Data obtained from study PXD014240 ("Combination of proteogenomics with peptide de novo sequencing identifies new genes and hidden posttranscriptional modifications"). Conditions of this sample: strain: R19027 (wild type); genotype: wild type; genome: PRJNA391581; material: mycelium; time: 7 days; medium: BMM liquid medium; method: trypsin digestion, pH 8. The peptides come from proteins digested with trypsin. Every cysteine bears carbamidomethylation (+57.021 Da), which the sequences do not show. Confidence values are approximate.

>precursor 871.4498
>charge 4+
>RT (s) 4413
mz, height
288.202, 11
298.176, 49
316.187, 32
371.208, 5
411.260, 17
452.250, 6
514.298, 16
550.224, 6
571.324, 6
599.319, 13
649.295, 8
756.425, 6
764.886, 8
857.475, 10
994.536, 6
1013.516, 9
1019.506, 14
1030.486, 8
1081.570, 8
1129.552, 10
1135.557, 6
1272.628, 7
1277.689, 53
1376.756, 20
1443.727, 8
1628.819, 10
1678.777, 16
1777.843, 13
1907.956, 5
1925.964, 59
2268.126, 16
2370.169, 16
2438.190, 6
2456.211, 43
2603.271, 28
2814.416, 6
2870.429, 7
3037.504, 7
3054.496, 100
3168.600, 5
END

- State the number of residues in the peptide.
  33 amino acid residues.

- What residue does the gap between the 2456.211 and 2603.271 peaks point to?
  A residue mass of 147.068, that of phenylalanine (F), matches the observed gap of 147.060.

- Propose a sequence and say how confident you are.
  TITIPSGPLFSTGGEVPAEHDVPVSHTLEPELR 99%

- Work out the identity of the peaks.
  288.20 y2 | 298.18 b3-H2O | 316.19 b3 | 411.26 b4-H2O | 452.25 int(PSGPL) | 514.30 y4 | 550.22 int(PAEHD) | 599.32 int(PSGPLF) | 649.30 int(PAEHDV) | 756.43 y6 | 857.48 y7 | 994.54 y8 | 1081.57 y9 | 1277.69 y11 | 1376.76 y12 | 1628.82 y14 | 1907.96 y17-H2O | 1925.96 y17 | 2268.13 y21 | 2438.19 y23-H2O | 2456.21 y23 | 2603.27 y24 | 2870.43 y27 | 3037.50 y29-NH3 | 3054.50 y29

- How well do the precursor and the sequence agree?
  -0.8 ppm, based on a calculated m/z of 871.4505.

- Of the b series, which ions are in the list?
  b3.